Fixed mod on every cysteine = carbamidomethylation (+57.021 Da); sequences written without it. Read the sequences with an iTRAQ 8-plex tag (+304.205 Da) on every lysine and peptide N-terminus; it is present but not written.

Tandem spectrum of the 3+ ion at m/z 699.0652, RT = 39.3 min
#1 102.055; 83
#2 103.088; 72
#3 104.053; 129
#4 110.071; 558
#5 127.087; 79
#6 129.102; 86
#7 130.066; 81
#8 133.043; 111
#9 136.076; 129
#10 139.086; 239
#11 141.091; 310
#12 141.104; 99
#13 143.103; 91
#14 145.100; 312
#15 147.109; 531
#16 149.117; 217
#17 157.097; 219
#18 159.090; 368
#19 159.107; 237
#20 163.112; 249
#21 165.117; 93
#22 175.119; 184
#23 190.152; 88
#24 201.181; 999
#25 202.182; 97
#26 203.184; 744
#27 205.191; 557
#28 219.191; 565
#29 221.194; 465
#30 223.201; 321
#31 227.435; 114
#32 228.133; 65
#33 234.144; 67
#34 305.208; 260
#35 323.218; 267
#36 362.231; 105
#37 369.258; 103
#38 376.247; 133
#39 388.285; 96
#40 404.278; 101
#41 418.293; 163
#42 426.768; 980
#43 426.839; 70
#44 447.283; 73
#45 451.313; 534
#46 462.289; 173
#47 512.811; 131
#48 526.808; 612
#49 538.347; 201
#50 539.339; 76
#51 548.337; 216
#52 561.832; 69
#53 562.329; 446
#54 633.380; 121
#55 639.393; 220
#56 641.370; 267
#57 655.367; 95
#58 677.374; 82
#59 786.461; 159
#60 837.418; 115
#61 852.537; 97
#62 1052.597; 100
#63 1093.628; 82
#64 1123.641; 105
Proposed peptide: KDAEAWFTSK
Match confidence: firm, 99%
Formula: C75[13C]21H151N22[15N]3O26
Calculated monoisotopic mass: 2094.1878 Da
Error: -6.7 ppm
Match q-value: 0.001
Organism: Capra hircus
Observed mass: 2094.174 Da
Stretches of unproven order: none
Ion assignments:
#1 102.055; 83 "imm E"
#2 103.088; 72 "none"
#3 104.053; 129 "none"
#4 110.071; 558 "none"
#5 127.087; 79 "none"
#6 129.102; 86 "none"
#7 130.066; 81 "none"
#8 133.043; 111 "none"
#9 136.076; 129 "none"
#10 139.086; 239 "none"
#11 141.091; 310 "none"
#12 141.104; 99 "none"
#13 143.103; 91 "none"
#14 145.100; 312 "none"
#15 147.109; 531 "none"
#16 149.117; 217 "none"
#17 157.097; 219 "none"
#18 159.090; 368 "imm W"
#19 159.107; 237 "none"
#20 163.112; 249 "none"
#21 165.117; 93 "none"
#22 175.119; 184 "none"
#23 190.152; 88 "none"
#24 201.181; 999 "none"
#25 202.182; 97 "none"
#26 203.184; 744 "none"
#27 205.191; 557 "none"
#28 219.191; 565 "none"
#29 221.194; 465 "none"
#30 223.201; 321 "none"
#31 227.435; 114 "none"
#32 228.133; 65 "none"
#33 234.144; 67 "none"
#34 305.208; 260 "intact tag"
#35 323.218; 267 "none"
#36 362.231; 105 "none"
#37 369.258; 103 "b1(2+)"
#38 376.247; 133 "none"
#39 388.285; 96 "none"
#40 404.278; 101 "none"
#41 418.293; 163 "none"
#42 426.768; 980 "b2(2+)"
#43 426.839; 70 "none"
#44 447.283; 73 "none"
#45 451.313; 534 "y1"
#46 462.289; 173 "b3(2+)"
#47 512.811; 131 "none"
#48 526.808; 612 "b4(2+)"
#49 538.347; 201 "y2"
#50 539.339; 76 "none"
#51 548.337; 216 "none"
#52 561.832; 69 "none"
#53 562.329; 446 "b5(2+)"
#54 633.380; 121 "none"
#55 639.393; 220 "y3"
#56 641.370; 267 "none"
#57 655.367; 95 "b6(2+)"
#58 677.374; 82 "none"
#59 786.461; 159 "y4"
#60 837.418; 115 "none"
#61 852.537; 97 "b2"
#62 1052.597; 100 "none"
#63 1093.628; 82 "none"
#64 1123.641; 105 "b5"

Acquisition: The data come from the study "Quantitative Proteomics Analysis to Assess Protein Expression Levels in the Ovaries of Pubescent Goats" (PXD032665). The sample was sourced from Capra hircus. The study compares ovarian protein abundance between prepubertal and pubertal goats of an indigenous breed to find proteins linked to puberty onset. Left ovaries from three prepubertal and three pubertal goats were labelled with iTRAQ, pooled and analysed together by LC-MS/MS. Conditions of this sample: strain: Anhui white goat; material: ovary; itraq mix: prepubertal and pubertal ovaries. Protein cleavage by trypsin. For these measurements the instrument was Q Exactive HF.